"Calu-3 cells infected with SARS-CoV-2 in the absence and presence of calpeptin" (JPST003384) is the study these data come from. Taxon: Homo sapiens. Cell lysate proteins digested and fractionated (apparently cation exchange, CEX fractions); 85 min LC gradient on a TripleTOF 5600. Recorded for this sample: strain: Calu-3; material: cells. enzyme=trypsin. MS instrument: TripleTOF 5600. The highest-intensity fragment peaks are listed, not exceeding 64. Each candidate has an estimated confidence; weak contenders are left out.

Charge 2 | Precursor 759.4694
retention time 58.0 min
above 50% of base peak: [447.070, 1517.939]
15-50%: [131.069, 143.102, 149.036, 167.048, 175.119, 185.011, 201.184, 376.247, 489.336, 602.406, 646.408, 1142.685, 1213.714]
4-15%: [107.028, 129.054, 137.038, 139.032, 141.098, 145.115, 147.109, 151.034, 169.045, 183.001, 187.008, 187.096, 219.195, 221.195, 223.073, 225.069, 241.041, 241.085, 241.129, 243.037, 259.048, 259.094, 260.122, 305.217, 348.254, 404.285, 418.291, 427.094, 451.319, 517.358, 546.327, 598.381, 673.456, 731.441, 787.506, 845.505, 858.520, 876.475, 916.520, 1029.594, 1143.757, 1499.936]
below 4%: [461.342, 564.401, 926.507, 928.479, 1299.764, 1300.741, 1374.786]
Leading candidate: [+304.2054]-ALLANALTSALR (confidence 0.99)
Modifications: an iTRAQ 8-plex tag on the N-terminus; Formula: C60[13C]7H120N19[15N]O19; Error: -0.1 ppm; Bond coverage: 7 of 11; From protein: Transmembrane protein 33 (TMEM33, P57088); Location: 58-69; Observed mass: 1516.924 Da
Fragment matches:
- 175.119: y(1)
- 260.122: internal-TSA
- 348.254: a(1)
- 376.247: b(1)
- 461.342: a(2)
- 489.336: b(2)
- 602.406: b(3)
- 673.456: b(4)
- 731.441: y(7)
- 787.506: b(5)
- 858.520: b(6)
- 916.520: y(9)
- 1029.594: y(10)
- 1142.685: y(11)
- 1213.714: b(10)-NH3
- 1517.939: precursor